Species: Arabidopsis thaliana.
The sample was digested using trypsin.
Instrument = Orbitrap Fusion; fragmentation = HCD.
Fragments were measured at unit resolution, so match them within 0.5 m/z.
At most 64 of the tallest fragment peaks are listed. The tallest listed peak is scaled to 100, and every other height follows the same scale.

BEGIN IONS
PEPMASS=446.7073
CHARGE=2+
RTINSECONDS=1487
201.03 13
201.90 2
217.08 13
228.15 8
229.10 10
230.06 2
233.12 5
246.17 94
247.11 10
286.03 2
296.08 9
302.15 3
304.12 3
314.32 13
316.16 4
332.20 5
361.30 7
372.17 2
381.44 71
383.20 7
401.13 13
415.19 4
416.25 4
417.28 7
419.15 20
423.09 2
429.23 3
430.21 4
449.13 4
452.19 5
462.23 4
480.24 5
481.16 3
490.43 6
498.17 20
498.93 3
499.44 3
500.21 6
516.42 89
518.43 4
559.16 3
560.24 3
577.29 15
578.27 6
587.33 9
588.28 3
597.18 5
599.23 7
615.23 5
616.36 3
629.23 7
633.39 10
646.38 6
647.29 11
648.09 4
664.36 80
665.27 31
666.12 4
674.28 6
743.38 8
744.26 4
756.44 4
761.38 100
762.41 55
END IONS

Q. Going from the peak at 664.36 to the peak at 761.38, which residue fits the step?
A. The gap equals 97.02 and corresponds to proline (P), which has a residue mass of 97.05.

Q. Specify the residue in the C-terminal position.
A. That is lysine (K).

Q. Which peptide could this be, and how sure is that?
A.
  MPSESDVK	secure, 98%

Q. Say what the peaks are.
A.
- 761.38: y7
- 246.17: y2
- 664.36: y6
- 381.44: y7^2
- 762.41: y7 iso1
- 665.27: y6 iso1
- 577.29: y5
- 201.03: a2
- 647.29: b6 or y6-17
- 229.10: b2
- 743.38: y7-18
- 228.15: y2-18
- 629.23: b6-18
- 361.30: y3
- 646.38: y6-18
- 578.27: y5 iso1
- 430.21: y4-18
- 316.16: b3

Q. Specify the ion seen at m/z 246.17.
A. m/z 246.17 is due to y2, that is, the last 2 residues (VK), charge 1+.